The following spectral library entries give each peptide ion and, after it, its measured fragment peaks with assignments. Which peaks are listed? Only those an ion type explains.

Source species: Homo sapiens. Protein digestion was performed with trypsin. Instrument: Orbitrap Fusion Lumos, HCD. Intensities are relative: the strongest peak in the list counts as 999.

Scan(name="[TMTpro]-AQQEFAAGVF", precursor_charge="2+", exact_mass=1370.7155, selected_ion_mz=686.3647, mass_to_charge=[761.41,120.08,504.31,632.37,908.48,376.25,1107.58,979.52,1050.56,258.11,305.21,166.09,744.38,265.15,880.48,240.10,733.42,200.10,951.52,604.37], i=[999,566,320,227,211,195,185,137,100,81,67,56,55,52,52,40,39,38,25,24], label=["b4","imm(F)","b2","b3","b5","b1","b8","b6","b7","QE internal","intact tag","y1","b4-NH3","y2","a5","QE-H2O internal","a4","AAG internal","a6","a3"])
Estimated probability: 99%

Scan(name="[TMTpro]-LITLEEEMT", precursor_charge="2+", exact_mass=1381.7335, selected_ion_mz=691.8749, mass_to_charge=[632.43,874.56,745.51,531.38,1003.60,233.10,418.30,614.42], i=[999,875,837,643,592,489,468,455], label=["b3","b5","b4","b2","b6","y2-H2O","b1","b3-H2O"])
Estimated probability: 90%